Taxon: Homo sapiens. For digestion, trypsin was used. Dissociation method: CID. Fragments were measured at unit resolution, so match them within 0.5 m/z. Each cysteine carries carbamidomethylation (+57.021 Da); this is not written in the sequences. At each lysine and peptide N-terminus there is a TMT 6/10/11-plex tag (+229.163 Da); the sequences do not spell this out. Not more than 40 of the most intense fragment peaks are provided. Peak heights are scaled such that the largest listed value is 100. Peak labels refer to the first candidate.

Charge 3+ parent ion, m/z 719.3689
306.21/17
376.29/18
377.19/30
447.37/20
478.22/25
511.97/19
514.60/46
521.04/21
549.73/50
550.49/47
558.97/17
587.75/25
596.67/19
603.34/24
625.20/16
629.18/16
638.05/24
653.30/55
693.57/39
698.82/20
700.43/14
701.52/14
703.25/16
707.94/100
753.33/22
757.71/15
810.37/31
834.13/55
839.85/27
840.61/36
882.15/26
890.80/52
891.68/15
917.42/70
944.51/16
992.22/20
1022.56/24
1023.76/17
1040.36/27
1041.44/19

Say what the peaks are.
y2 (306.21), y3 (377.19), y4 (478.22), y5 (625.20), y6 (753.33), y9 (1040.36), y9^2 (521.04), b3 (603.34), b6 (944.51), b8^2 (558.97), b9^2 (587.75), b10^2 (638.05), b13^2 (839.85), b14^2 (890.80), b8-H2O^2 (549.73), b11-H2O^2 (693.57), y9 isotope (1041.44)

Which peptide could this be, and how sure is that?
{"MLEILDTAGTEQFTAMR": "99%"}

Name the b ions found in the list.
b3, b6, b8, b9, b10, b13 and b14.

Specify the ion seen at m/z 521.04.
The ion y9^2 accounts for m/z 521.04: the last 9 residues (GTEQFTAMR), charge 2+.